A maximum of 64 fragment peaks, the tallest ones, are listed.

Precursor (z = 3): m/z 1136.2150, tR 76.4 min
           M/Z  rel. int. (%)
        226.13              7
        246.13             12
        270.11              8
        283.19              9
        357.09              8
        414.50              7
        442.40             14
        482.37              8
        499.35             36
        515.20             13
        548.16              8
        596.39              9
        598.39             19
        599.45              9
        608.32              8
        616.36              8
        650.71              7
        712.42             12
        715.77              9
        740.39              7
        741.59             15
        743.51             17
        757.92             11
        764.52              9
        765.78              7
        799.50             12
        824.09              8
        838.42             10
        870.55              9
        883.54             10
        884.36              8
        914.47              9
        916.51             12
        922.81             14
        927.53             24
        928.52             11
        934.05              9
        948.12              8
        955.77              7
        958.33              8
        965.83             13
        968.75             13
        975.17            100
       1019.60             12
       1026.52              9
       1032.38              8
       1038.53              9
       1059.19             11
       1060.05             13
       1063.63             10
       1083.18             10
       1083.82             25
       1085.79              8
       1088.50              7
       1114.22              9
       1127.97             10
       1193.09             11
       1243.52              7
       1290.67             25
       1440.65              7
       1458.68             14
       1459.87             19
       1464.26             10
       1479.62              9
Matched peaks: y2 at 246.13 | b5 2+ at 270.11 | y4 at 442.40 | y5-NH3 at 482.37 | y5 at 499.35 | b6 at 596.39 | y6 at 598.39 | y6 iso1 at 599.45 | y7 at 712.42 | b7 at 743.51 | y8 at 799.50 | y9 at 870.55 | y10 at 927.53 | y10 iso1 at 928.52 | y19 2+ at 975.17 | y11 at 1026.52 | y21 2+ at 1059.19 | y13 at 1243.52 | b12 at 1290.67 | b14-H2O at 1440.65 | b14 at 1458.68
Suggested sequence: N[Deamidated]GRPLGFPETGYPAPQGPYYC[Carbamidomethyl]GVGASNVGPVAR, fairly high, 90%
PTMs: deamidation on N1 and carbamidomethylation on C21
Formula: C152H224N42O46S
Calculated mass: 3405.6201 Da
Precursor error: +0.9 ppm
Matched intensity: 46%
Bond coverage: 15 of 32
Observed mass: 3405.623 Da

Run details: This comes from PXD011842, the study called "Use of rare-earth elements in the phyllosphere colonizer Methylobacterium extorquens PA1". Derived from Methylorubrum extorquens PA1. Recorded for this sample: strain: PA1; material: bacterial cells. For digestion, trypsin was used. These are HCD spectra acquired on Orbitrap Fusion. Low-resolution MS/MS; allow 0.5 m/z on fragment masses.